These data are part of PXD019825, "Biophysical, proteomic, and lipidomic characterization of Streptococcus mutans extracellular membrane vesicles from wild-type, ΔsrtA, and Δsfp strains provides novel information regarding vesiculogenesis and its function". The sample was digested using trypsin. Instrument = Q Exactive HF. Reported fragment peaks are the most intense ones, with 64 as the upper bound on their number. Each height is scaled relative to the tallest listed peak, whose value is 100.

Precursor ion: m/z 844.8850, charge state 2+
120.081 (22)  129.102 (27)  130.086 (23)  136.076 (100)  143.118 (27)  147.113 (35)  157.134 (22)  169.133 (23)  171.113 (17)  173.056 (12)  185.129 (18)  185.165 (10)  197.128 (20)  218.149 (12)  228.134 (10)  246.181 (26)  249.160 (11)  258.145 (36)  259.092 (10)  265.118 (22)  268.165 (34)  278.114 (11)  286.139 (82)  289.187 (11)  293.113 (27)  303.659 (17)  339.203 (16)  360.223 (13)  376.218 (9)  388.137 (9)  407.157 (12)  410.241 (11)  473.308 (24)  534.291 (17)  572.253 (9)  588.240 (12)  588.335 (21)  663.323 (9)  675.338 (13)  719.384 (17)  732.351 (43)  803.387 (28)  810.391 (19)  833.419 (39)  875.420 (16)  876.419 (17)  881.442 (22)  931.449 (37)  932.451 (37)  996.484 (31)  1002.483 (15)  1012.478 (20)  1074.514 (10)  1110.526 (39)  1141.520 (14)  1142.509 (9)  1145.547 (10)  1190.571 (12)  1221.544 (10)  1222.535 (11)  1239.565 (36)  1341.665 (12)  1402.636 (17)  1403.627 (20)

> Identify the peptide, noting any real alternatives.
AVDDFEMAFEGTGATK
Match probability: 90%
Other possibilities: DGLYENYNMDNIVK with an M+1 precursor (confidence 5%)
Another sequence also explains some of the peaks.

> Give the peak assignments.
120.081 (Imm-F); 129.102 (y1-H2O); 130.086 (y1-NH3); 143.118 (a2); 147.113 (y1); 171.113 (b2); 258.145 (a3); 286.139 (b3); 376.218 (y4); 534.291 (y6); 663.323 (y7); 810.391 (y8); 881.442 (y9); 1012.478 (y10); 1141.520 (y11); 1403.627 (y13)
Probably co-isolated: AIEEEFGVTAAAPVAAAGAAGGEEAAAK (3+, m/z 843.75): 185.129 (b2); 218.149 (y2); 289.187 (y3); 360.223 (y4); 572.253 (b5); 732.351 (y8); 803.387 (y9); 875.420 (b8); 931.449 (y11); 1002.483 (y12)